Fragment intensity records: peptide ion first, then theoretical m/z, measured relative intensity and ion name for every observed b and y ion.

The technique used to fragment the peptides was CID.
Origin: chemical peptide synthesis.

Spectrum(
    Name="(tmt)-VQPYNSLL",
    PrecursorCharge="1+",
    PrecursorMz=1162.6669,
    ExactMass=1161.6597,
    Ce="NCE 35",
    mz_array=[1031.572, 918.488, 457.297, 831.456, 717.413, 706.377, 834.436, 329.239, 554.350],
    intensity_array=[100, 65, 62, 48, 21, 14, 10, 5, 3],
    annotation=["b7", "b6", "b2", "b5", "b4", "y6", "y7", "b1", "b3"]
)

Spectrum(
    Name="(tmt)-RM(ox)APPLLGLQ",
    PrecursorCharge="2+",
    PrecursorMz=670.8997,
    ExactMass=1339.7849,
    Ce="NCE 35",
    mz_array=[597.865, 541.323, 512.812, 604.344, 737.456, 456.270, 533.307, 640.403, 911.533, 1024.617, 1081.639],
    intensity_array=[100, 79, 43, 36, 29, 14, 14, 14, 14, 14, 14],
    annotation=["b9++", "b8++", "b7++", "b3", "y7", "b6++", "b2", "y6", "b6", "b7", "b8"]
)

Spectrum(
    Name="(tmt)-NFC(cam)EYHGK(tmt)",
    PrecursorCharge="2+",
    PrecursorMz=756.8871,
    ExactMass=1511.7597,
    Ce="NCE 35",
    mz_array=[433.297, 376.276, 733.419, 780.355, 570.356, 943.418, 1080.477, 1169.561, 1022.493, 651.312, 344.213, 491.282, 1137.499, 862.462, 569.253, 431.735, 540.742, 511.750, 367.213],
    intensity_array=[100, 88, 88, 81, 75, 75, 63, 63, 54, 39, 36, 30, 28, 26, 11, 5, 5, 4, 3],
    annotation=["y2", "y1", "y4", "b4", "y3", "b5", "b6", "y7", "y6", "b3", "b1", "b2", "b7", "y5", "b7++", "y5++", "b6++", "y6++", "y4++"]
)

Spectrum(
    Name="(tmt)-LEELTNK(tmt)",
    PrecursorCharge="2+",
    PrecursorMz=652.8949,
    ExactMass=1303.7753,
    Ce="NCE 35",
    mz_array=[601.339, 472.297, 591.366, 962.536, 704.450, 833.493, 376.276, 714.424, 815.471, 490.319, 343.254, 929.514],
    intensity_array=[100, 67, 64, 63, 60, 55, 42, 41, 33, 32, 31, 18],
    annotation=["b3", "b2", "y3", "y6", "y4", "y5", "y1", "b4", "b5", "y2", "b1", "b6"]
)

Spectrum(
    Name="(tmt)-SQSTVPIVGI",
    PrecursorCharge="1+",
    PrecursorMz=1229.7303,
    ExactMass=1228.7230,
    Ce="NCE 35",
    mz_array=[732.409, 1098.636, 1041.614, 785.477, 633.341, 942.546, 532.293, 445.261, 829.462, 498.329, 597.397],
    intensity_array=[100, 79, 53, 51, 34, 30, 8, 4, 4, 2, 2],
    annotation=["b5", "b9", "b8", "y8", "b4", "b7", "b3", "b2", "b6", "y5", "y6"]
)

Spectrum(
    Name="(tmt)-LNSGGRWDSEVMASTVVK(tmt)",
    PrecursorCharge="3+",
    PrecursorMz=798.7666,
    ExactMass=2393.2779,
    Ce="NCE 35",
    mz_array=[558.293, 762.492, 781.385, 816.904, 475.344, 376.276, 715.865, 960.478, 666.331, 675.460, 1010.012, 833.529, 860.420, 910.944, 1026.523, 574.413, 1279.713, 964.570, 343.254, 1063.638, 658.372, 925.985, 596.844, 897.474, 969.501, 407.740, 457.297, 544.329, 601.351, 640.360, 697.874, 814.473, 868.964, 1115.579, 1430.723, 500.780, 532.323, 790.913, 1331.654, 482.789, 1192.681, 1202.612, 1561.763, 1580.819],
    intensity_array=[100, 82, 71, 59, 57, 53, 53, 51, 49, 45, 43, 39, 39, 33, 33, 29, 27, 22, 16, 12, 10, 10, 8, 8, 8, 6, 6, 6, 6, 6, 6, 6, 6, 6, 6, 4, 4, 4, 4, 2, 2, 2, 2, 2],
    annotation=["b8++", "y5", "b12++", "b13++", "y2", "y1", "b11++", "b16++", "b10++", "y4", "b17++", "y6", "b14++", "b15++", "y17++", "y3", "y10", "y7", "b1", "y8", "b5", "y15++", "y9++", "y14++", "y16++", "b6++", "b2", "b3", "b4", "y10++", "y11++", "b6", "y13++", "b8", "b11", "b7++", "y8++", "y12++", "b10", "y7++", "y9", "b9", "b12", "y12"]
)

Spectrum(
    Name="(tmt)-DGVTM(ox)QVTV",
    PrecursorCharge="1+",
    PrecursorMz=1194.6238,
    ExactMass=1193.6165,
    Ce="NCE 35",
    mz_array=[976.497, 1077.545, 877.429, 501.287, 602.335, 749.370, 402.219, 850.434, 345.197],
    intensity_array=[100, 49, 38, 14, 14, 10, 4, 4, 3],
    annotation=["b7", "b8", "b6", "b3", "b4", "b5", "b2", "y8", "b1"]
)

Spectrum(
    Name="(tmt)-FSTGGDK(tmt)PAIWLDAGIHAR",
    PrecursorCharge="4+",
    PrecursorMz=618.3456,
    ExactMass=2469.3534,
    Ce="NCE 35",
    mz_array=[716.914, 576.327, 809.953, 739.385, 660.372, 553.320, 924.009, 624.358, 852.469, 383.215, 742.409, 312.682, 559.665, 519.778, 440.579, 496.299, 794.388, 866.495, 925.018, 988.038, 426.738, 1038.548, 370.196, 384.549, 766.088, 246.156, 248.653, 565.318, 598.007, 698.715, 959.527, 1044.580, 277.164],
    intensity_array=[100, 58, 57, 44, 37, 29, 21, 13, 12, 11, 10, 9, 9, 8, 7, 6, 6, 6, 6, 6, 5, 5, 4, 4, 4, 3, 3, 3, 3, 3, 2, 2, 1],
    annotation=["b10++", "b7++", "b11++", "y7", "b9++", "y5", "b13++", "y6", "y8", "y3", "b17+++", "y6++", "y13+++", "y9++", "y12+++", "y4", "b6", "b12++", "y15++", "b15++", "y8++", "y9", "y7++", "y10+++", "b18+++", "y2", "y4++", "b3", "y14+++", "y18+++", "b14++", "b16++", "y5++"]
)

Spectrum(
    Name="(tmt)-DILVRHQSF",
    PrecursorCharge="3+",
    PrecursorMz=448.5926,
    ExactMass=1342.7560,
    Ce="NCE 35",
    mz_array=[546.330, 589.846, 166.086, 387.206, 482.301, 571.365, 253.118, 345.197, 413.771, 500.290, 381.177, 458.281, 674.337, 518.236, 773.405],
    intensity_array=[100, 91, 45, 35, 35, 33, 26, 9, 8, 6, 5, 5, 2, 1, 1],
    annotation=["b7++", "b8++", "y1", "y6++", "b6++", "b3", "y2", "b1", "b5++", "y8++", "y3", "b2", "y5", "y4", "y6"]
)

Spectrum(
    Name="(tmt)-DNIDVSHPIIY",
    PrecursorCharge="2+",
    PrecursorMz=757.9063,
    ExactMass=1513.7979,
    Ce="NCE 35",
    mz_array=[667.369, 610.827, 1010.510, 505.302, 687.351, 873.452, 554.285, 786.419, 828.461, 295.165, 585.811, 642.361, 729.393, 345.197, 459.240, 572.324, 1170.615],
    intensity_array=[100, 74, 43, 29, 22, 15, 10, 7, 6, 4, 2, 2, 2, 1, 1, 1, 1],
    annotation=["b10++", "b9++", "b7", "y4", "b4", "b6", "b8++", "b5", "y7", "y2", "y10++", "y5", "y6", "b1", "b2", "b3", "y10"]
)

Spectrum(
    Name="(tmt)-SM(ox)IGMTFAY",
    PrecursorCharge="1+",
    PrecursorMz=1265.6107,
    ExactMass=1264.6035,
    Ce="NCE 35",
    mz_array=[1084.537, 1013.500, 949.416, 866.431, 802.380, 765.384, 577.322, 634.343, 464.238, 400.187],
    intensity_array=[100, 49, 38, 27, 25, 19, 8, 6, 5, 3],
    annotation=["b8", "b7", "y8", "b6", "y7", "b5", "b3", "b4", "b2", "y3"]
)

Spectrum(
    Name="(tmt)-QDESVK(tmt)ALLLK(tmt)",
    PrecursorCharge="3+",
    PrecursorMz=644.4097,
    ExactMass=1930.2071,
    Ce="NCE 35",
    mz_array=[665.465, 729.987, 721.935, 608.851, 787.500, 602.444, 473.256, 573.332, 778.477, 489.360, 376.276, 572.415, 786.565, 715.528, 788.399, 358.229, 621.949, 689.330, 1145.657, 1329.923, 1143.823, 1216.694, 1442.862],
    intensity_array=[100, 85, 67, 57, 53, 45, 44, 44, 36, 33, 28, 20, 20, 19, 14, 10, 8, 5, 2, 2, 1, 1, 1],
    annotation=["y8++", "y9++", "b9++", "b7++", "y10++", "y3", "b2", "b6++", "b10++", "y2", "y1", "y6++", "y5", "y4", "b5", "b1", "y7++", "b4", "b6", "y8", "y6", "b7", "b9"]
)